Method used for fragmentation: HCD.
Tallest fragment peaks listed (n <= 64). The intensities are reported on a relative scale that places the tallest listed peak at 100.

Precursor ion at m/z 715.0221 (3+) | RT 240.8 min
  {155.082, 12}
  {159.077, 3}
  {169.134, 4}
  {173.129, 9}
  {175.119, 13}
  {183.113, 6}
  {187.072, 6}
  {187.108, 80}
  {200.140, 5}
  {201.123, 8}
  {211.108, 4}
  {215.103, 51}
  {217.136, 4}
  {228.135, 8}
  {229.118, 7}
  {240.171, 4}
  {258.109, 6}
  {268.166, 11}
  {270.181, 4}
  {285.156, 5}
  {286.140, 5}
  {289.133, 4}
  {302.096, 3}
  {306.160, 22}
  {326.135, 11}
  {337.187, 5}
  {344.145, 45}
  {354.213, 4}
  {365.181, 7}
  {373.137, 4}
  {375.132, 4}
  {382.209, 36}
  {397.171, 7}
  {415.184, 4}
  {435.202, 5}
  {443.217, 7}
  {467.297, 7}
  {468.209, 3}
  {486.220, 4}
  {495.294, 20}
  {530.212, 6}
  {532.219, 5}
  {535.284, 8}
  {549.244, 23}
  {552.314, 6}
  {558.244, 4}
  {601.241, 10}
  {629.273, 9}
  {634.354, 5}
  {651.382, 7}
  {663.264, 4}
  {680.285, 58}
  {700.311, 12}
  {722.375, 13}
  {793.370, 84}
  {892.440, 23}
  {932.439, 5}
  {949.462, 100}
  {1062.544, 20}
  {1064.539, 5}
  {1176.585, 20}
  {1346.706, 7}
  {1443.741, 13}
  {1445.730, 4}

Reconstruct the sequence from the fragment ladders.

The neutral mass is 2142.044 Da for the 3+ precursor at m/z 715.0221.

Reading the y ions from the C-terminus, with water plus a proton (19.018) as the start:
y1 175.119: +156.101 = R
y2 306.160: +131.041 = M
y3 435.202: +129.042 = E
y4 549.244: +114.042 = N
y5 680.285: +131.041 = M
y6 793.370: +113.085 = L/I
y7 892.440: +99.070 = V
y8 949.462: +57.022 = G
y9 1062.544: +113.082 = L/I
y10 1176.585: +114.041 = N
y? 1443.741: +267.156 = an unresolved gap
Final y -> MH+: 699.31 = an unresolved gap

b series, N-terminal residue first, counted from a proton (1.007):
b2 215.103: +214.096 = a gap consistent with D + V
b3 344.145: +129.042 = E
b4 443.217: +99.072 = V
b5 558.244: +115.027 = D
b6 629.273: +71.029 = A
b7 700.311: +71.038 = A

These singly charged ions give only part of the sequence: <gap 214.096>EVDAA<gap 267.156>NLGVLMNEMR. Mass does not tell L from I, so L stands for either.

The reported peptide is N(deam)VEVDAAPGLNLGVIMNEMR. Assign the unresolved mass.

Gap 214.096 -> N(deam)V (214.095)
Gap 267.156 -> PGL (267.158)
Peptide mass: 2142.045 Da (calculated).

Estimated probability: 99%
Peak labels: internal PG at 155.082, internal DA-28 at 159.077, y1 at 175.119, internal DA at 187.072, a2 at 187.108, internal LN-28 at 200.140, internal VE-28 at 201.123, internal VE-18 at 211.108, b2 at 215.103, internal LN at 228.135, internal VE at 229.118, internal DAA at 258.109, internal PGL at 268.166, internal LGV at 270.181, internal GLN at 285.156, internal VDA at 286.140, y2-17 at 289.133, y2 at 306.160, b3-18 at 326.135, b3 at 344.145, internal MNE at 375.132, internal PGLN at 382.209, internal EVDA at 415.184, y3 at 435.202, b4 at 443.217, internal PGLNL at 495.294, y4-17 at 532.219, y4 at 549.244, internal PGLNLG at 552.314, b5 at 558.244, b6 at 629.273, y5-17 at 663.264, y5 at 680.285, b7 at 700.311, y13^2 at 722.375, y6 at 793.370, y7 at 892.440, y8-17 at 932.439, y8 at 949.462, y9 at 1062.544, y10 at 1176.585, y13 at 1443.741